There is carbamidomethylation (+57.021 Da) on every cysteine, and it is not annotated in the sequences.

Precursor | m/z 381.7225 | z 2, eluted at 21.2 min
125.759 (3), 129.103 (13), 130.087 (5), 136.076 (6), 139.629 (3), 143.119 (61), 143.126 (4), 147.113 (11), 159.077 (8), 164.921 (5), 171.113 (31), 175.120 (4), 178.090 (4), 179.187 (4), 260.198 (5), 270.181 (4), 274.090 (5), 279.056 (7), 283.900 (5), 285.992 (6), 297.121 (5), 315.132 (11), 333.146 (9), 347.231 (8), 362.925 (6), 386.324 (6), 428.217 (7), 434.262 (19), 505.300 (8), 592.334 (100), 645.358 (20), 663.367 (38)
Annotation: 592.334 is y6; 143.119 is a2; 663.367 is y7; 171.113 is b2; 645.358 is y7-H2O; 434.262 is y4; 129.103 is y1-H2O; 147.113 is y1; 159.077 is internal-AS; 347.231 is y3; 505.300 is y5; 130.087 is y1-NH3; 260.198 is y2
Plausible peptides:
  VASASSIK 99%
PTMs: none | Elemental formula: C32H59N9O12 | Calculated monoisotopic mass: 761.4283 Da | Intensity explained: 76% | Protein's organism: Homo sapiens | Measured neutral mass: 761.430 Da

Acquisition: Organism(s): Homo sapiens. The experiment used HCD for fragmentation.